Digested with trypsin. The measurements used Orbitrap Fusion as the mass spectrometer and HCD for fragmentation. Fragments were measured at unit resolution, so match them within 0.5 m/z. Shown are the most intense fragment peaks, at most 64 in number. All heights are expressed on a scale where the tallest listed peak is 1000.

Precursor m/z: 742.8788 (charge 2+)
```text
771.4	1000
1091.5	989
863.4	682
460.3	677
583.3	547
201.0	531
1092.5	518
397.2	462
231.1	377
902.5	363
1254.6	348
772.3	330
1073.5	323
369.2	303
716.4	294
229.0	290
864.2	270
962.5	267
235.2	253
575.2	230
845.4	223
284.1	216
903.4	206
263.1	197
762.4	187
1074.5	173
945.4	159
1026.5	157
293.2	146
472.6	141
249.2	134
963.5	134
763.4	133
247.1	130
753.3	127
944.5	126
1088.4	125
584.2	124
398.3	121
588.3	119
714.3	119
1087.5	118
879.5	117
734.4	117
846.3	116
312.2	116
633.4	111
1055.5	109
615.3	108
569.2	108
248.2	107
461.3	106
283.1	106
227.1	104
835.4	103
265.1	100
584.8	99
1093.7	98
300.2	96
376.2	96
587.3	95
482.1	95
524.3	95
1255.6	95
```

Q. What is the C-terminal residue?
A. Residue: leucine or isoleucine (L/I).

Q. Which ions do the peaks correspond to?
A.
y2 +VL 231.1
b2 +DI 229.0
b5 +FKE 633.4
b6 +E 762.4
b7 +T 863.4
b8 +V 962.5
b9 +E 1091.5
b10 +Y 1254.6
b5-H2O 615.3
b7-H2O 845.4
b8-H2O 944.5
b8-NH3 945.4
b9-H2O 1073.5
a2 201.0
b3 or y3-H2O 376.2
b7 iso1 864.2
b9 iso1 1092.5
b10 iso1 1255.6

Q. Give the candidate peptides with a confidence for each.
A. DIFKEETVEYVL
Est. probability: 99%

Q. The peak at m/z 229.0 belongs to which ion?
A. That peak, m/z 229.0, is b2: the first 2 residues (DI), charge 1+.